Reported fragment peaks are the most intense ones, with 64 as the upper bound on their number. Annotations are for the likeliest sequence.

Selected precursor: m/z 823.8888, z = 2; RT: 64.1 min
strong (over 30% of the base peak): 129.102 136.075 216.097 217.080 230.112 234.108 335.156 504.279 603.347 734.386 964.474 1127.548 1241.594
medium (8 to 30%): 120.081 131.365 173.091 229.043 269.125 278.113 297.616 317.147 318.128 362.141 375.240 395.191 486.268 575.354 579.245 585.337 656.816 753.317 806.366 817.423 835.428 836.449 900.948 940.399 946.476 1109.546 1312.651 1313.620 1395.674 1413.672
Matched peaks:
mz,ion
234.108,y2
335.156,y3
375.240,b3
504.279,b4
603.347,b5
734.386,b6
835.428,b7
964.474,b8
1127.548,b9
1241.594,b10
656.816,b11^2+
1413.672,b12
216.097,y2-H2O
217.080,y2-NH3
317.147,y3-H2O
318.128,y3-NH3
486.268,b4-H2O
585.337,b5-H2O
817.423,b7-H2O
946.476,b8-H2O
1109.546,b9-H2O
1395.674,b12-H2O
575.354,a5
173.091,internal AT
230.112,internal TQ
278.113,internal YN
362.141,internal MTE
120.081,F immonium
136.075,Y immonium
Likeliest peptide: KFVEVMTEYNATQS
Chance of being right: 0.99
Lower-ranked matches: n/a
Modified residues: none
Formula: C72H111N17O25S
Precursor mass error: -1.7 ppm
Matched intensity: 78%
Backbone bonds with an ion: 10 of 13
Residues the ladder does not order: K1-V3, Q13-S14

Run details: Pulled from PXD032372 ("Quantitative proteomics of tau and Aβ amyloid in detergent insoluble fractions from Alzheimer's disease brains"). The analysed material came from Homo sapiens. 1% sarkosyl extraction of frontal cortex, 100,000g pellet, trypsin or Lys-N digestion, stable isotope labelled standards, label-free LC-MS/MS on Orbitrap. The protease here was Lys-N. Which instrument and fragmentation? Orbitrap Eclipse and HCD.